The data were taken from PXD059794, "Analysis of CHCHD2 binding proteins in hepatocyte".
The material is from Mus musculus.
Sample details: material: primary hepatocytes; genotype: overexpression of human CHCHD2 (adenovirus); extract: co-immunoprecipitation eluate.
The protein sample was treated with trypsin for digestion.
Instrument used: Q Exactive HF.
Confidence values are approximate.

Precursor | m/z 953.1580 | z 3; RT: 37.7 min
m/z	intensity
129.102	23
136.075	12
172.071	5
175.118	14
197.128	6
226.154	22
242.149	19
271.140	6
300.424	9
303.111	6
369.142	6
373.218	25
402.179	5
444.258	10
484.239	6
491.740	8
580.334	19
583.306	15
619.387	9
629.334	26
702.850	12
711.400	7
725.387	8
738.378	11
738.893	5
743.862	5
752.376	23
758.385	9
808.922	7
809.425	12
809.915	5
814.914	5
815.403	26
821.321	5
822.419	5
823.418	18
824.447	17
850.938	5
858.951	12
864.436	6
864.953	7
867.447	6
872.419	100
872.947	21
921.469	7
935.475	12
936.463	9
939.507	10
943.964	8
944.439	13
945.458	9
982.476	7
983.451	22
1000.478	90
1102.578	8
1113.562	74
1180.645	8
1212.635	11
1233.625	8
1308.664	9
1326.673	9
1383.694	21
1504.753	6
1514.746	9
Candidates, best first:
  AGIPKEEVKEVYMGNVIQGGEGQAPTR (99%)
Mods: none
Molecular formula: C123H201N35O41S
Cleavages seen: 17 of 26
From protein: Acetyl-CoA acetyltransferase, mitochondrial (Acat1, Q8QZT1)
Ion assignments:
m/z 175.118: y1+
m/z 373.218: y3+
m/z 444.258: y4+
m/z 629.334: y6+
m/z 758.385: y7+
m/z 815.403: y8+
m/z 872.419: y9+
m/z 1000.478: y10+
m/z 1113.562: y11+
m/z 1212.635: y12+
m/z 1326.673: y13+
m/z 1383.694: y14+
m/z 1514.746: y15+
m/z 1308.664: y24++
m/z 242.149: b3+
m/z 725.387: b7+
m/z 824.447: b8+
m/z 1180.645: b11+
m/z 823.418: b15++
m/z 872.947: b16++
m/z 982.476: y10-H2O+
m/z 983.451: y10-NH3+
m/z 491.740: y10-H2O++
m/z 944.439: y18-H2O++
m/z 814.914: b15-NH3++
m/z 864.436: b16-NH3++
m/z 172.071: internal GN
m/z 226.154: internal PK
m/z 271.140: internal GNV
m/z 303.111: internal MGN
m/z 402.179: internal MGNV
m/z 484.239: internal PKEE
m/z 583.306: internal PKEEV
m/z 711.400: internal PKEEVK
m/z 136.075: Imm-Y